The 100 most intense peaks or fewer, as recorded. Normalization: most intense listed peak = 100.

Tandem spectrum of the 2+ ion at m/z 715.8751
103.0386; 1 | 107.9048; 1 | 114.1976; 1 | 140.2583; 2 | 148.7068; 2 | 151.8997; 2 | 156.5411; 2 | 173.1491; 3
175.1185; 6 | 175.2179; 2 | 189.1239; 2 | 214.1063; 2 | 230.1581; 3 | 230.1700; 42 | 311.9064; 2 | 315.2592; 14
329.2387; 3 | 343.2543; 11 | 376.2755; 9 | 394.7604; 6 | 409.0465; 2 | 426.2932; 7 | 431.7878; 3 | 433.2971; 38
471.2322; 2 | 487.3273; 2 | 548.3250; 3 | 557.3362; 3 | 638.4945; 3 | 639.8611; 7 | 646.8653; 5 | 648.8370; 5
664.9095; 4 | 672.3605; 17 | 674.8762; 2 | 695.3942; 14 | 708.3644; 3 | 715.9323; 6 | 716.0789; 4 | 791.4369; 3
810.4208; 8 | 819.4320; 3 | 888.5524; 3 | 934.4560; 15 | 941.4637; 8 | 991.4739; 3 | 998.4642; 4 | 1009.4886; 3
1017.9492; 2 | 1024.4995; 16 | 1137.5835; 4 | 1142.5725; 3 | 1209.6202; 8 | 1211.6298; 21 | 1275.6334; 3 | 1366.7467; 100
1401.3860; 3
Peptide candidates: {"[TMT6plex]-LM[Oxidation]MDFDGK[TMT6plex]": "strong"}
Formula: C57[13C]8H105N11[15N]2O18S2
Cleavages seen: 7 of 7
Protein: RNA-binding protein 47 (RBM47, Q9XSR3)
Residues: 104-111
Taxon: Canis lupus
Measured neutral mass: 1429.736 Da
Explained peaks:
y1	376.2755
y2	433.2971
y3	548.3250
y4	695.3942
y5	810.4208
y6	941.4637
y6(2+)	471.2322
b1	343.2543
b6	998.4642
y7-CH4SO	1024.4995
b2-CH4SO	426.2932
b3-CH4SO	557.3362
b4-CH4SO	672.3605
b5-CH4SO	819.4320
b6-CH4SO	934.4560
b7-CH4SO	991.4739
a1	315.2592
cleaved tag	230.1700

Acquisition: The analysed material came from Canis lupus familiaris. Experimental condition: strain: MDCK-II. Proteins were digested with trypsin. What were the spectra measured on? Orbitrap Fusion Lumos.